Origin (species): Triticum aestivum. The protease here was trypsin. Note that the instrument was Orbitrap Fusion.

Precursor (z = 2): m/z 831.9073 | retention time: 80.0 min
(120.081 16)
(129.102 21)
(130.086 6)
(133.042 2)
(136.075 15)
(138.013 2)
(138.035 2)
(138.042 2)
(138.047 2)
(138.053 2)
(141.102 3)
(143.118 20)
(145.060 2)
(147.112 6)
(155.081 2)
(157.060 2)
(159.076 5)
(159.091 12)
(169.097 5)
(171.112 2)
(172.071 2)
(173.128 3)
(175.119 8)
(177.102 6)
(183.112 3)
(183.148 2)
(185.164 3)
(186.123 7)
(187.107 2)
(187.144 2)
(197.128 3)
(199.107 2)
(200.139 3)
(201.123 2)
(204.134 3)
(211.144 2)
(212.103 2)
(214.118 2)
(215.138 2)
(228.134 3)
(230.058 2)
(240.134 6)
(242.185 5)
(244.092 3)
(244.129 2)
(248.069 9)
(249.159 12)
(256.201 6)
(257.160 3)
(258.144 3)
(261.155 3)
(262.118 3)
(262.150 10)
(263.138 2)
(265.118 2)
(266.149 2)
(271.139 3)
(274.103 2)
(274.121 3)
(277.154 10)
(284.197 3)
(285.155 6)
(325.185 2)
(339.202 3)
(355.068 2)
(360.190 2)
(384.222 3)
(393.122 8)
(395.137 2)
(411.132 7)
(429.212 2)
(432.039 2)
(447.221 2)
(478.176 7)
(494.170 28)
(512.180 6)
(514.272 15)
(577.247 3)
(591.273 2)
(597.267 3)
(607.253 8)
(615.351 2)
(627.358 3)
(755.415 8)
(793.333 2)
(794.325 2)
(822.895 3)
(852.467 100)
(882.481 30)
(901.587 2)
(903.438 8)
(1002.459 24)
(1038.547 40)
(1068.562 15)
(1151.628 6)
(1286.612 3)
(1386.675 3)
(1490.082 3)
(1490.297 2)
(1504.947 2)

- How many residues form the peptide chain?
  16 amino acid residues.

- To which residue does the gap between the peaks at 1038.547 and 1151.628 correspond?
  The spacing of 113.081 matches leucine or isoleucine (L/I), whose residue mass is 113.084.

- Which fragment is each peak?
  y1: 175.119
y6: 514.272
y7: 627.358
y9: 755.415
y10: 852.467
y11: 1038.547
y12: 1151.628
b2: 248.069
b3: 411.132
b4: 512.180
b2-H2O: 230.058
b3-H2O: 393.122
b4-H2O: 494.170
b5-H2O: 607.253
b6-H2O: 793.333
a1: 133.042
precursor-H2O++: 822.895
internal PG: 155.081
internal GGG: 172.071
internal LP-CO: 183.148
internal TI-CO: 187.144
internal TI-H2O: 197.128
internal LP: 211.144
internal PGG: 212.103
internal TI: 215.138
internal YT: 265.118
internal LPGG: 325.185
internal PGAL: 339.202
imm. Y: 136.075
imm. W: 159.091

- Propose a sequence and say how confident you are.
  C(+57.02)SYTIWPGALPGGGAR
Reliability: secure, 99%
Competing matches: none in contention